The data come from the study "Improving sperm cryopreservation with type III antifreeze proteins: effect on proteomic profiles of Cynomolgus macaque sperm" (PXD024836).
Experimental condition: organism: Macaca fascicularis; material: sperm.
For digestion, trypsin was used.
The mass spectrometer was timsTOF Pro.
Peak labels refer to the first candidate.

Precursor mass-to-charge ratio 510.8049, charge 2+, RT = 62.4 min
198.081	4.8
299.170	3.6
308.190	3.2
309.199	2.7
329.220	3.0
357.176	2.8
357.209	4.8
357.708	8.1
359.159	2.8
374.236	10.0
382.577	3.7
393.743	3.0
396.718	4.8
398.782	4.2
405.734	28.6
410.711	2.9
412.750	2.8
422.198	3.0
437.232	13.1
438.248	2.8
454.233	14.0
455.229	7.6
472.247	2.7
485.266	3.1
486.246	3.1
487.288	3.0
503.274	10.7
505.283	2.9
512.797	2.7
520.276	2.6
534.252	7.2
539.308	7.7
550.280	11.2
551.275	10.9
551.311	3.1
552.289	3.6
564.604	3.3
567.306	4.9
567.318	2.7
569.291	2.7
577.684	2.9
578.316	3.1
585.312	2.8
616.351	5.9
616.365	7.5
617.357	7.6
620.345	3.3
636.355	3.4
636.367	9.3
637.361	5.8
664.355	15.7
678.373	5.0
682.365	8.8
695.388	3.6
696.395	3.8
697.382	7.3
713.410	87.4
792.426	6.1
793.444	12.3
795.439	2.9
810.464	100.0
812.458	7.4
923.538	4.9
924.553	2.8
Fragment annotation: 308.190 -> b3; 357.209 -> y6^2; 374.236 -> y3; 405.734 -> y7^2; 437.232 -> internal PPLE; 485.266 -> y4-H2O; 486.246 -> y4-NH3; 503.274 -> y4; 551.275 -> internal PPLEN; 567.306 -> internal PLENL; 616.365 -> y5; 664.355 -> internal PPLENL; 696.395 -> y6-NH3; 713.410 -> y6; 793.444 -> y7-NH3; 810.464 -> y7; 923.538 -> y8
Sequence: PLPPLENLK
Confidence: almost certain
Other candidates: -
Theoretical neutral mass: 1019.6015 Da
Error: -6.2 ppm
Share of listed intensity explained: 60%
Residues whose order the peaks leave open: N7-K9